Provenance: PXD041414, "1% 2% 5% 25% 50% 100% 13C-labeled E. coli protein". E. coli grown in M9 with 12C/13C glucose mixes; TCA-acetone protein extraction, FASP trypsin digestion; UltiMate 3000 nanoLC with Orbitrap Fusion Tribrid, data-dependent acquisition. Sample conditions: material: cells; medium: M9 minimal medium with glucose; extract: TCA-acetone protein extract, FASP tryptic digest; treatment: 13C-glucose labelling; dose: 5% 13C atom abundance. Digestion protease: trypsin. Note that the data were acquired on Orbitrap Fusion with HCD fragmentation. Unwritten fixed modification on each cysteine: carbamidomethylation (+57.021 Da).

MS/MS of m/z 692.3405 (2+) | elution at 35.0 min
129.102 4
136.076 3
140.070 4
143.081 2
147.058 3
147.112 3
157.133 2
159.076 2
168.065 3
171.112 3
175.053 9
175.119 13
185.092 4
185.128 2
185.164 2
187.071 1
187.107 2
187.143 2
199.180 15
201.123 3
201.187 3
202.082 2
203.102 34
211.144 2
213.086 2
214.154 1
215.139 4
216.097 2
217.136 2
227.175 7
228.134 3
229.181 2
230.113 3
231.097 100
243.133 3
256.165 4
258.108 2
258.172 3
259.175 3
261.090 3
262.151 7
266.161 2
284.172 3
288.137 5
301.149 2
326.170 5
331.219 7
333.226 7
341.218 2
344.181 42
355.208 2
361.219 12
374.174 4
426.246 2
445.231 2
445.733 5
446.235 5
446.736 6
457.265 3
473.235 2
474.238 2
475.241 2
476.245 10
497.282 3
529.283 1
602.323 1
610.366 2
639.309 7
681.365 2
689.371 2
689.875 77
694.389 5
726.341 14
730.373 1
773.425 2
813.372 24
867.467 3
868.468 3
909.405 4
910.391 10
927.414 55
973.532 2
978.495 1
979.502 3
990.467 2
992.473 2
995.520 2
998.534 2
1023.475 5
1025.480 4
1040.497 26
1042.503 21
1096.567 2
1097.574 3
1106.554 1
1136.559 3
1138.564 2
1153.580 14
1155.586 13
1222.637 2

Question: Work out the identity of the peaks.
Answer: 175.12 y1 +R | 262.15 y2 +S | 361.22 y3 +V | 476.25 y4 +D | 639.31 y5 +Y | 726.34 y6 +S | 813.37 y7 +S | 927.41 y8 +N | 1040.50 y9 +L | 1153.58 y10 +L | 231.10 b2 +TE | 344.18 b3 +L | 457.27 b4 +L | 909.41 y8-H2O | 910.39 y8-NH3 | 1136.56 y10-NH3 | 213.09 b2-H2O | 326.17 b3-H2O | 203.10 a2 | 187.11 internal VS | 199.18 internal LL-CO | 202.08 internal NS | 215.14 internal EL-CO | 227.18 internal LL | 228.13 internal LN | 243.13 internal EL | 341.22 internal LLN | 136.08 Y immonium

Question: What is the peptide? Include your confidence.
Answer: TELLNSSYDVSR
Assignment confidence: secure